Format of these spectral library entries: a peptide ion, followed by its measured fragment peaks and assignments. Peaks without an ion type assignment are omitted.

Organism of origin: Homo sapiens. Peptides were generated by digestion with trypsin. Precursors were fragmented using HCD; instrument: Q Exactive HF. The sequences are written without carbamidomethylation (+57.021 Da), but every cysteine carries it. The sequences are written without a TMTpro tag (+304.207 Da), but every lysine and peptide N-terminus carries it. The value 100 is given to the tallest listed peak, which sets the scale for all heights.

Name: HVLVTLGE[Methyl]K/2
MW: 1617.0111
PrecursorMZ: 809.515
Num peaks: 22
305.215 38 intact tag
414.279 33 a1+
442.274 100 b1+
451.320 17 y1+
513.348 16 a2+
541.343 79 b2+
594.380 14 y2+
626.432 7 a3+
651.401 60 y3+
654.427 71 b3+
725.500 7 a4+
753.496 50 b4+
764.486 29 y4+
836.534 18 b5-H2O+
854.545 17 b5+
865.533 55 y5+
949.617 11 b6-H2O+
964.602 26 y6+
967.629 10 b6+
1024.654 6 b7+
1077.687 28 y7+
1176.755 17 y8+
Confidence: probable, 90%

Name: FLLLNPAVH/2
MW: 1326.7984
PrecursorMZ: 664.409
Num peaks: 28
110.072 41 imm(H)
120.081 10 imm(F)
141.103 4 internal PA-CO
156.077 100 y1+
169.098 8 internal PA
212.103 4 internal NP
228.135 7 internal LN
237.135 4 y2-H2O+
255.145 21 y2+
268.166 4 internal PAV
283.140 3 internal NPA
305.215 5 intact tag
326.183 2 y3+
341.220 1 internal LLN
382.209 1 internal NPAV
423.235 11 y4+
424.288 3 a1+
452.284 17 b1+
565.368 28 b2+
650.457 4 a3+
678.452 47 b3+
763.545 2 a4+
791.537 31 b4+
877.586 5 a5+
905.580 45 b5+
1002.632 3 b6+
1056.638 2 b7-NH3+
1073.669 5 b7+
Confidence: secure, 99%

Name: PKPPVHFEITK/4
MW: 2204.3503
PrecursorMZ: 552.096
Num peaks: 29
110.072 100 imm(H)
120.081 22 imm(F)
215.139 3 internal IT
249.124 7 internal FE-CO
257.140 5 internal HF-CO
277.118 9 internal FE
285.135 8 internal HF
294.182 3 internal PPV
305.215 17 intact tag
396.167 5 internal HFE-H2O
414.177 3 internal HFE
417.789 61 b2++
422.272 18 b6+++
431.241 3 internal PPVH
451.320 36 y1+
466.315 6 b3++
471.295 4 b7+++
514.311 11 b8+++
539.814 4 y6++
564.376 91 b5++
632.905 12 b6++
665.453 23 y3+
686.402 4 y9++
770.963 4 b8++
776.486 5 y4-H2O+
794.496 19 y4+
834.573 6 b2+
941.565 12 y5+
1078.625 3 y6+
Confidence: secure, 99%

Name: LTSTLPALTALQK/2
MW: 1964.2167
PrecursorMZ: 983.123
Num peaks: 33
305.215 46 intact tag
390.304 22 a1+
418.299 70 b1+
451.321 83 y1+
454.267 6 internal PALTA
519.348 26 b2+
562.351 12 y2-NH3+
567.353 9 internal PALTAL
578.380 6 a3+
579.379 40 y2+
606.379 24 b3+
679.434 10 a4+
689.417 28 b4-H2O+
692.464 32 y3+
707.427 64 b4+
763.501 26 y4+
792.518 15 a5+
802.503 33 b5-H2O+
820.512 100 b5+
864.550 32 y5+
977.631 12 y6+
988.605 21 b7+
1101.687 16 b8+
1127.708 6 y8-H2O+
1145.723 95 y8+
1202.736 8 b9+
1255.763 6 b10-H2O+
1258.815 12 y9+
1273.772 7 b10+
1386.857 8 b11+
1446.892 8 y11+
1514.916 7 b12+
1547.945 9 y12+
Confidence: probable, 90%

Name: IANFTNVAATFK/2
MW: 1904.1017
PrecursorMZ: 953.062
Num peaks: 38
120.081 5 imm(F)
305.215 50 intact tag
390.304 45 a1+
418.299 100 b1+
451.321 76 y1+
489.336 40 b2+
575.384 5 a3+
598.390 41 y2+
603.380 46 b3+
699.437 52 y3+
722.453 16 a4+
750.449 33 b4+
752.464 5 y4-H2O+
770.475 42 y4+
823.509 6 y5-H2O+
841.512 50 y5+
851.496 23 b5+
937.541 9 a6+
940.581 14 y6+
944.056 8 parent-H2O++
944.550 19 parent-NH3++
947.527 5 b6-H2O+
965.540 43 b6+
1036.616 12 y7-H2O+
1047.580 4 b7-NH3+
1054.626 16 y7+
1064.608 43 b7+
1118.619 4 b8-NH3+
1135.646 33 b8+
1155.670 17 y8+
1189.658 4 b9-NH3+
1206.684 20 b9+
1289.717 4 b10-H2O+
1302.741 9 y9+
1307.729 10 b10+
1416.780 6 y10+
1436.785 5 b11-H2O+
1487.820 15 y11+
Confidence: secure, 99%